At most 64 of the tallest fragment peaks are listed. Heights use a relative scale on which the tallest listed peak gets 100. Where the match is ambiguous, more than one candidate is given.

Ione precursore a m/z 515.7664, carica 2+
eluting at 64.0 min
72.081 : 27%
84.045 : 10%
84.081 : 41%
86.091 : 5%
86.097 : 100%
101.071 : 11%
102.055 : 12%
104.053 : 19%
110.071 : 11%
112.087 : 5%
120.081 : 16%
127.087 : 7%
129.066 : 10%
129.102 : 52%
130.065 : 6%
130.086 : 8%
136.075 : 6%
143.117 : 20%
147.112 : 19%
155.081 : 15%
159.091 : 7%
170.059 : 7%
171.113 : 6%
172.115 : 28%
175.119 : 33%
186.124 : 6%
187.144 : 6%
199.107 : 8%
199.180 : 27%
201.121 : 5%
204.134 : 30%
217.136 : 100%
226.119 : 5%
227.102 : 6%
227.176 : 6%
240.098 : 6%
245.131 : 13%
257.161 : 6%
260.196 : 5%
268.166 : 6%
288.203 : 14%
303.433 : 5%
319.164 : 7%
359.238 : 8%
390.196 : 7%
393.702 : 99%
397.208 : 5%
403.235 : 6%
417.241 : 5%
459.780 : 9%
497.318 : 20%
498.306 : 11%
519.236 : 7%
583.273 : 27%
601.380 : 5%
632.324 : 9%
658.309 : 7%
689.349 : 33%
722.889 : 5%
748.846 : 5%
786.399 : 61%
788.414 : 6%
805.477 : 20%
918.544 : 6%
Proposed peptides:
  MLPGLEADGK [confident, 99%]
Modifications: none
Matched intensity: 65%
Cleavages seen: 8 of 9
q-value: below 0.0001
Taxon: Bacillus atrophaeus
Measured neutral mass: 1029.518 Da
Order not fixed by the main ion series: M1-L2
Fragment matches: 84.045: immonium E-H2O; 84.081: immonium K-NH3; 86.097: immonium L/I; 102.055: immonium E; 104.053: immonium M; 127.087: internal PG-CO; 129.102: y1-H2O; 130.086: y1-NH3; 143.117: internal GL-CO; 147.112: y1; 155.081: internal PG; 171.113: internal GL; 186.124: y2-H2O; 204.134: y2; 217.136: a2; 245.131: b2; 268.166: internal LPG; 319.164: y3; 390.196: y4; 393.702: y8 2+; 397.208: internal PGLE; 519.236: y5; 583.273: internal PGLEAD; 632.324: y6; 689.349: y7; 786.399: y8

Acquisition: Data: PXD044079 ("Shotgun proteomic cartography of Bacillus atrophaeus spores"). Source species: Bacillus atrophaeus ATCC 9372. The sample: strain: ATCC 9372; material: spores; extract: SDS-PAGE single band, trypsin digest. Digest: trypsin. Instrument of acquisition: Q Exactive HF.